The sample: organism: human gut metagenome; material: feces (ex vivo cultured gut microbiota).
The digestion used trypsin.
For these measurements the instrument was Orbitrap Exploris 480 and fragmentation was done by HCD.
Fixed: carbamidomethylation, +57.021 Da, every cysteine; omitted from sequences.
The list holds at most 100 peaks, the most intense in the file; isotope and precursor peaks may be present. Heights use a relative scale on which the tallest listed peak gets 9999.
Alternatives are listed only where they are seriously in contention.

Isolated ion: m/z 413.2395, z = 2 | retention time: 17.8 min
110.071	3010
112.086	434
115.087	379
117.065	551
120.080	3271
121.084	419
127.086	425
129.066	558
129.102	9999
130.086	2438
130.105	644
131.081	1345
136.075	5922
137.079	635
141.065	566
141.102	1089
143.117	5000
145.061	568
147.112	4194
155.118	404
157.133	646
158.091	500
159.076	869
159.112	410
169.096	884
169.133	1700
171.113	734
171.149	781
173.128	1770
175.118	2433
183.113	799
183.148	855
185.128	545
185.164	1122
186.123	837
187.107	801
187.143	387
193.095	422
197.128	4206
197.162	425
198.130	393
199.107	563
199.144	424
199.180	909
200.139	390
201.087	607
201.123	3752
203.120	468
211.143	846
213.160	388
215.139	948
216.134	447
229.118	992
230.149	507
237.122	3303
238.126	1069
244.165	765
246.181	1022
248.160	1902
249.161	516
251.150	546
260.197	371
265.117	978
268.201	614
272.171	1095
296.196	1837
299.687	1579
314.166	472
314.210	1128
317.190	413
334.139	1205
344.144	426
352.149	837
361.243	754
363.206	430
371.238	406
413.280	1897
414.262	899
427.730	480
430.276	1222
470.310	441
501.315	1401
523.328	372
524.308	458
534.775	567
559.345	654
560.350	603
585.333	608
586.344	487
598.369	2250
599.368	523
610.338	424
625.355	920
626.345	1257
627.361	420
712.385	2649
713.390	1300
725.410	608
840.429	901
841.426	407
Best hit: ISTYITK
Confidence: very strong, 99%
PTMs: none
Elemental formula: C38H64N8O12
Mass error: +0.1 ppm
Share of listed intensity explained: 35%
Bonds covered: 6 of 6
Observed mass: 824.464 Da
Residues the ladder does not order: none
Assigned peaks: [(147.112, "y1"), (248.160, "y2"), (361.243, "y3"), (524.308, "y4"), (625.355, "y5"), (712.385, "y6"), (201.123, "b2"), (129.102, "y1-H2O"), (130.086, "y1-NH3"), (230.149, "y2-H2O"), (183.113, "b2-H2O"), (173.128, "a2"), (334.139, "internal-STY-H2O"), (352.149, "internal-STY"), (136.075, "imm. Y"), (130.105, "y1-H2O iso1"), (137.079, "imm. Y iso1"), (249.161, "y2 iso1"), (713.390, "y6 iso1")]